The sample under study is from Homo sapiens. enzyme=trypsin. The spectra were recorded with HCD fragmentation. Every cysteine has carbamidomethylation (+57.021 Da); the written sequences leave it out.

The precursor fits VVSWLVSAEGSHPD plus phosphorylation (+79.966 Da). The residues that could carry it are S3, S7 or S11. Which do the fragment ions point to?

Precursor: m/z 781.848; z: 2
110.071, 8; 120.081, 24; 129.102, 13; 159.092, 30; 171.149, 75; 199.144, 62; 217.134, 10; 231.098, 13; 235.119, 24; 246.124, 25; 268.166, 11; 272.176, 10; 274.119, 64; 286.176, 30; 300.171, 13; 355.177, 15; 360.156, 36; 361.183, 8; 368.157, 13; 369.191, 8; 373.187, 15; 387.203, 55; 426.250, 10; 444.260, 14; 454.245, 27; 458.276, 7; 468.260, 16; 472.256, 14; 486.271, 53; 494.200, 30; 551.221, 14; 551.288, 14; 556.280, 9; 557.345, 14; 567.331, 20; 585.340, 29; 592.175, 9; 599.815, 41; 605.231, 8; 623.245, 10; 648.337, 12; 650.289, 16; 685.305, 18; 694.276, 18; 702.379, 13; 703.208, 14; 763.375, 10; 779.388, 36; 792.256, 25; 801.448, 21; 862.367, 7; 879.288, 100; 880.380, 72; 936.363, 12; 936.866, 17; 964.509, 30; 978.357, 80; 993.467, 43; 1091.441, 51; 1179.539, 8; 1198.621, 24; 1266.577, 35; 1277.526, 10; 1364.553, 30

Site assignment: S11 (VVSWLVSAEGS[Phospho]HPD). Placement on S11 fits y5 at 592.175 and y7 at 792.256; placement on S7 does not. Placement on S11 fits y8 at 879.288, y9 at 978.357 and y10 at 1091.441; placement on S3 does not.

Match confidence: secure
Identified fragments:
879.29: y8
978.36: y9
171.15: a2
880.38: y9-98
274.12: internal-SW
199.14: b2
387.20: internal-SWL
486.27: internal-VSWL
1091.44: y10
993.47: y10-98
1266.58: y12-98
1364.55: y12
494.20: y5-98
159.09: imm W
286.18: b3
585.34: b5
454.25: b4-18
246.12: internal-SW-28
792.26: y7
235.12: internal-HP
567.33: b5-18
694.28: y7-98
355.18: internal-VSW-18
373.19: internal-VSW
557.35: a5
444.26: a4
703.21: y6-18
472.26: b4
231.10: y2
300.17: internal-WL
368.16: y3
268.17: b3-18
623.25: y6-98
272.18: internal-WL-28
1277.53: y11
592.18: y5
110.07: imm H
369.19: internal-SWL-18
1179.54: y11-98